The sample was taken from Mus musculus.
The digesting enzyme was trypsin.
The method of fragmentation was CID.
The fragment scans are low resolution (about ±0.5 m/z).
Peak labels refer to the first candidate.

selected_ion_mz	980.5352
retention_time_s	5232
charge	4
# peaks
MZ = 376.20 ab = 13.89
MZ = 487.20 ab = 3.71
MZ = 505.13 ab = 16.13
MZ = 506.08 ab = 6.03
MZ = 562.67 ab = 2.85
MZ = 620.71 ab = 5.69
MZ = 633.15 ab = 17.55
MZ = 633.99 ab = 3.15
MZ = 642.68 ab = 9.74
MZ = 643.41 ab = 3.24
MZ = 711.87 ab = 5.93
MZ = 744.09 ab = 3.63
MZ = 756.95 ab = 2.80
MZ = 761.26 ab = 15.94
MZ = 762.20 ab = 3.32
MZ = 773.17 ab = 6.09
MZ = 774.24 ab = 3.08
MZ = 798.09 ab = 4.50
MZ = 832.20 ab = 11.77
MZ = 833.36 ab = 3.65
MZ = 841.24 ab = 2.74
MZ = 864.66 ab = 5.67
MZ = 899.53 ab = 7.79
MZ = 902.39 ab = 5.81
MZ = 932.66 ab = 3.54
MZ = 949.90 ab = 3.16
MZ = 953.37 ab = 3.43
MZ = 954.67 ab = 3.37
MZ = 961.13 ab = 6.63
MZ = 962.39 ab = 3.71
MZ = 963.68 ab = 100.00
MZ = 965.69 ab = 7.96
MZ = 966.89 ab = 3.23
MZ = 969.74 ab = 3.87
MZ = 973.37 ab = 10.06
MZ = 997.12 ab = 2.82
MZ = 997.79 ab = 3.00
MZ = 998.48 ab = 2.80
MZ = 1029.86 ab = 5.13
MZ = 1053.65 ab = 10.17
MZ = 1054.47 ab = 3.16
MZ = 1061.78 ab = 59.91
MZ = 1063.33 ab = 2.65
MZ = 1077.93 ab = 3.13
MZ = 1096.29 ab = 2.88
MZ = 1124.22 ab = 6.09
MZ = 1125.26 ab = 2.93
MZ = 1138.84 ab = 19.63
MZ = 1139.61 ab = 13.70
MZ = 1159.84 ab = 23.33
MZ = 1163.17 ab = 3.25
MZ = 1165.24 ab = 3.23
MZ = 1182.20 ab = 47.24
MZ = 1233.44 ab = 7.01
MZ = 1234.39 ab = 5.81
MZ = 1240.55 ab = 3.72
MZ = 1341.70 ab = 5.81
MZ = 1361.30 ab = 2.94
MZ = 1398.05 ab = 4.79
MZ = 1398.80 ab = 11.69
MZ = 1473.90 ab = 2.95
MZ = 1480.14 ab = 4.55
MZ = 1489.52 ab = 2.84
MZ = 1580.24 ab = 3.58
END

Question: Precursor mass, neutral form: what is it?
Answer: The neutral mass is 3918.112 Da, from (m/z − 1.00728) × 4.

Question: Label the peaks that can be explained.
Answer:
| m/z | ion |
|---|---|
| 376.20 | y1 |
| 505.13 | y2 |
| 633.15 | y3 |
| 761.26 | y4 |
| 832.20 | y5 |
| 562.67 | y7++ |
| 1473.90 | y22++ |
| 773.17 | b6 |
| 973.37 | b8 |
| 1240.55 | b11 |
| 963.68 | b15++ |
| 1061.78 | b17++ |
| 1159.84 | b19++ |
| 1341.70 | b22++ |
| 1398.05 | b23++ |
| 506.08 | y2 isotope |
| 633.99 | y3 isotope |
| 762.20 | y4 isotope |
| 774.24 | b6 isotope |
| 833.36 | y5 isotope |

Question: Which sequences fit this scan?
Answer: [+229.1629]-NGSTAIAEPVASLQK[+229.1629]PVPVFGC[+57.0215]IYEAQQEK[+229.1629]
Probability correct: 0.99

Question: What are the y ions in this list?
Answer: y1, y2, y3, y4, y5, y7 and y22.

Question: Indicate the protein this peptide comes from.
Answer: TP53-binding protein 1 (Tp53bp1, P70399), residues 1007 to 1036; the same sequence is also encoded elsewhere (other genes: 1).